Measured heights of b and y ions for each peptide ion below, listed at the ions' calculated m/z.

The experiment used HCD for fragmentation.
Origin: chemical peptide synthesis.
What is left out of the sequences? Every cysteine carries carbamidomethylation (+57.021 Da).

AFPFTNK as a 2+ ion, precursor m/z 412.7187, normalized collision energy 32
147.113; 0.20 y1
219.113; 0.23 b2
261.156; 0.29 y2
303.666; 1.00 y5++
362.203; 0.59 y3
509.272; 0.58 y4
606.325; 0.99 y5
753.393; 0.04 y6

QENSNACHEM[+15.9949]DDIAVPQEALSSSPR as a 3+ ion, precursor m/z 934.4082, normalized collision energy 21
175.119; 0.01 y1
258.108; 0.02 b2
272.172; 0.02 y2
359.198; 0.02 y7++
359.204; 0.02 y3
372.151; 0.01 b3
446.236; 0.02 y4
533.268; 0.05 y5
536.275; 0.67 y10++
585.809; 0.08 y11++
609.219; 0.01 b10++
621.328; 0.01 y12++
646.352; 0.03 y6
666.733; 0.01 b11++
717.389; 0.04 y7
724.246; 0.06 b12++
780.788; 0.12 b13++
816.307; 0.42 b14++
846.432; 0.04 y8
865.841; 0.55 b15++
914.367; 0.01 b16++
974.490; 0.02 y9
978.397; 0.01 b17++
1042.918; 0.01 b18++
1071.543; 1.00 y10
1078.436; 0.02 b19++
1079.481; 0.01 y19++
1134.978; 0.03 b20++
1170.611; 0.07 y11
1178.495; 0.01 b21++
1215.537; 0.01 y22++
1222.010; 0.01 b22++
1241.648; 0.07 y12
1272.558; 0.02 y23++
1447.485; 0.01 b12
1631.606; 0.02 b14
1730.674; 0.10 b15

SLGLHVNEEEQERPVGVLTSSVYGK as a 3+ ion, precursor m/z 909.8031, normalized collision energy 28
147.113; 0.29 y1
201.123; 0.14 b2
204.134; 0.84 y2
258.145; 0.69 b3
367.198; 1.00 y3
371.229; 0.12 b4
466.266; 0.13 y4
508.288; 0.62 b5
553.298; 0.12 y5
607.356; 0.57 b6
741.378; 0.21 y7
761.368; 0.12 b13++
850.442; 0.15 b8
854.462; 0.15 y8
937.474; 0.35 b17++
979.484; 0.24 b9
994.016; 0.28 b18++
1061.027; 0.56 y19++
1110.561; 0.43 y20++
1179.090; 0.26 y21++
1181.106; 0.29 b22++
1264.143; 0.16 y23++

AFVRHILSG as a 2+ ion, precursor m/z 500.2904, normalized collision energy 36
163.071; 0.13 y2
219.113; 0.04 b2
276.155; 0.02 y3
306.174; 0.14 b5++
318.181; 0.01 b3
362.716; 0.08 b6++
389.239; 0.01 y4
419.258; 0.02 b7++
462.774; 0.01 b8++
464.772; 0.01 y8++
474.282; 0.24 b4
526.298; 0.01 y5
611.341; 1.00 b5
682.399; 0.05 y6
724.425; 0.27 b6
781.468; 0.09 y7
837.509; 0.03 b7
928.536; 0.02 y8

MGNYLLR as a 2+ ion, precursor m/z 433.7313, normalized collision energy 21
175.119; 0.09 y1
189.069; 0.21 b2
282.679; 0.01 y4++
288.203; 0.12 y2
303.112; 0.13 b3
339.700; 0.04 y5++
368.211; 0.01 y6++
401.287; 0.22 y3
466.175; 0.04 b4
564.350; 0.23 y4
579.260; 0.02 b5
678.393; 0.33 y5
692.344; 0.01 b6
735.415; 1.00 y6

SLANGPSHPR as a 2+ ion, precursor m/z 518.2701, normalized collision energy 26
201.123; 0.51 b2
272.160; 0.26 b3
382.688; 0.30 b8++
382.694; 0.30 y7++
418.212; 1.00 y8++
593.315; 0.23 y5
650.337; 0.53 y6
764.369; 0.26 b8
764.380; 0.26 y7
835.417; 0.58 y8

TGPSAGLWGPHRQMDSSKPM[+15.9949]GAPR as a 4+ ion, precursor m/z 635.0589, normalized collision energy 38
159.076; 0.36 b2
172.108; 0.04 y3++
175.119; 0.17 y1
256.129; 0.17 b3
272.172; 0.15 y2
322.663; 0.87 y6++
343.209; 0.06 y3
386.710; 0.17 y7++
400.230; 0.45 y4
414.198; 0.10 b5
430.226; 0.05 y8++
473.742; 0.22 y9++
547.266; 0.22 y5
570.944; 0.13 y15+++
589.951; 0.43 y16+++
644.318; 1.00 y6
651.977; 0.52 y17+++
689.672; 0.10 y18+++
708.679; 0.31 y19+++
713.335; 0.07 b20+++
732.358; 0.13 y20+++
761.369; 0.48 y21+++
855.912; 0.21 y15++
884.422; 0.44 y16++
946.477; 0.42 y9
977.462; 0.24 y17++
1062.515; 0.13 y19++